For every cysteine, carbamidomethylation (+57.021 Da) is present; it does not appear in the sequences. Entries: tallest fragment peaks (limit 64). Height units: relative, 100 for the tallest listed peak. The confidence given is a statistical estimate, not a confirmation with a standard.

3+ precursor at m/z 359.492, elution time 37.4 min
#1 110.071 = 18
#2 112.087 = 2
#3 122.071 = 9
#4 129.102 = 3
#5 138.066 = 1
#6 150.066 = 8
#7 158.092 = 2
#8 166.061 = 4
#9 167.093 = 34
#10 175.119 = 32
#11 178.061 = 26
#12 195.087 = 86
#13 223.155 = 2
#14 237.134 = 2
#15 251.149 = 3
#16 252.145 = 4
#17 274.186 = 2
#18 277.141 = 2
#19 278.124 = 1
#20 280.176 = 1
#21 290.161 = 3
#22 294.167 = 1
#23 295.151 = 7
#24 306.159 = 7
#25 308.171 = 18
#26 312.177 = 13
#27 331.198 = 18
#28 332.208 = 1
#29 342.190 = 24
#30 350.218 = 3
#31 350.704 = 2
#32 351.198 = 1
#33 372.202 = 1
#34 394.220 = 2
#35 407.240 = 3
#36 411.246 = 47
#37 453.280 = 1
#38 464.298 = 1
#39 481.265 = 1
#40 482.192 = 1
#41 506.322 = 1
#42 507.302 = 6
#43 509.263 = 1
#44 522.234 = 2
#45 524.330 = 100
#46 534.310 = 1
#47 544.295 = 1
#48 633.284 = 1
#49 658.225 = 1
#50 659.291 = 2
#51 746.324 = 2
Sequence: IGCSHTDMR
Conf.: good
Molecular formula: C41H69N15O15S2
Calculated monoisotopic mass: 1075.4539 Da
Explained intensity: 13%
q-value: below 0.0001
Organism: Mus musculus
Fragment assignments:
110.071 H immonium
112.087 R-NH3 immonium
158.092 y1-NH3
175.119 y1
306.159 y2
482.192 y8++
522.234 y4
659.291 y5
746.324 y6

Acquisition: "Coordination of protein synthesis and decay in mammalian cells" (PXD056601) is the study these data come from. In terms of species, the sample is from Mus musculus. Proteolytic enzyme: trypsin. Setup: Orbitrap Exploris 480, HCD.